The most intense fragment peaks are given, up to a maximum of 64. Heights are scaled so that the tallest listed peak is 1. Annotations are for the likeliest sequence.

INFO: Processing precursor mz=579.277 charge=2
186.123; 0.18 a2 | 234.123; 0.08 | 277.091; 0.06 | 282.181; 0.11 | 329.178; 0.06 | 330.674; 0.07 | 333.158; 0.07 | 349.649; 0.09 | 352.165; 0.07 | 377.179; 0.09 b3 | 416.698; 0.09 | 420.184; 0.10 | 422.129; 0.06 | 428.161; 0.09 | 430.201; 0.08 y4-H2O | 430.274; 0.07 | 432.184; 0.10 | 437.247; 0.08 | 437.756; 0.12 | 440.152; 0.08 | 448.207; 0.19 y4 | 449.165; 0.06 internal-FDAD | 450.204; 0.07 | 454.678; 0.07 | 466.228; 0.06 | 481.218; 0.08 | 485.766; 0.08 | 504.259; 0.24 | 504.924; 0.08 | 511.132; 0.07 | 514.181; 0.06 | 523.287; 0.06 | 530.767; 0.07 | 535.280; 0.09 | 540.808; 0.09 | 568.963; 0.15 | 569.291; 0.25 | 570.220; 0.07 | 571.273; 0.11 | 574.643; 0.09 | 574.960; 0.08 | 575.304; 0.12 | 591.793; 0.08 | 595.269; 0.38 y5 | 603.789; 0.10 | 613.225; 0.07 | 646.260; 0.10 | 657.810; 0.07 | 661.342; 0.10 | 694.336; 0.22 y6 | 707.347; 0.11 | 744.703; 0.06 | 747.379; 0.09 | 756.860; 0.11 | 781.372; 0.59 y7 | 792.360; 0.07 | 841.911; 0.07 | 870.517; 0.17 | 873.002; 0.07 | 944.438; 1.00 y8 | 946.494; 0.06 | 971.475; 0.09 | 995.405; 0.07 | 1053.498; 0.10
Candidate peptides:
- NVYSVFDADK - 0.99
Mods: none
Chemical formula: C52H76N12O18
Matched intensity: 36%
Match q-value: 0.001
Source protein: Peptidase A1 domain-containing protein (CHGG_10387, Q2GNR7)
Species: Chaetomium globosum
Residues the ladder does not order: N1-V2, D7-K10

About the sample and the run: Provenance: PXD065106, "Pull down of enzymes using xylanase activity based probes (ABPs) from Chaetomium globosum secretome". The sample was obtained from Chaetomium globosum. Activity-based probe pull-down of xylanases from the secretome of Chaetomium globosum grown on arabinoxylan. Biotinylated probe 3-Bio was compared with a DMSO control to find arabinoxylan-specific xylanases by streptavidin enrichment and LC-MS/MS. Experimental condition: material: secretome; medium: Mandels medium with 10 g/L arabinoxylan; extract: streptavidin bead pull-down, tryptic digest. For digestion, trypsin was used. Instrument of acquisition: timsTOF HT.